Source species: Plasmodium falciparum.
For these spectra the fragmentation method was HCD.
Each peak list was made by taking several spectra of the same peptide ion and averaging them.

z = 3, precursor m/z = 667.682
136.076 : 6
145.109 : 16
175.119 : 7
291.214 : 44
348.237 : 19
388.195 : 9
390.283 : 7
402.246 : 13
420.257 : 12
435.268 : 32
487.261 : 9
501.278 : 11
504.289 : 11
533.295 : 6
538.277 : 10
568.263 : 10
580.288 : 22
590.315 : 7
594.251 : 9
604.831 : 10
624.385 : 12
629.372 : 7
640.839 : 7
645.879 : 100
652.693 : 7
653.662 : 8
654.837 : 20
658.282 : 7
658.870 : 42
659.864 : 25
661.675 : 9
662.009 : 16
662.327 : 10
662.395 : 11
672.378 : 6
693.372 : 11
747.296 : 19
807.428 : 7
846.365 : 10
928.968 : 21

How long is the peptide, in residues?
Number of residues: 12.

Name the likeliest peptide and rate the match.
(itraq4)-NEIYEK(itraq4)NEIC(cam)EK(itraq4) (confident)

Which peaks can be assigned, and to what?
136.08 Imm-Y
145.11 whole tag
291.21 y1
388.20 b2
402.25 y2-H2O
420.26 y2
501.28 b3
533.30 b6^2
580.29 y3
590.32 b7^2
604.83 y7^2
629.37 internal K(itraq4)NEI
654.84 b8^2
661.68 precursor-H2O^3
662.01 precursor-NH3^3
693.37 y4
807.43 y10^2

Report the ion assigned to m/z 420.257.
Ion: y2. m/z: 420.257. Corresponds to the last 2 residues (EK), charge 1+.

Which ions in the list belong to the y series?
y1, y2, y3, y4, y7 and y10.

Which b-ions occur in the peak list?
b2, b3, b6, b7 and b8.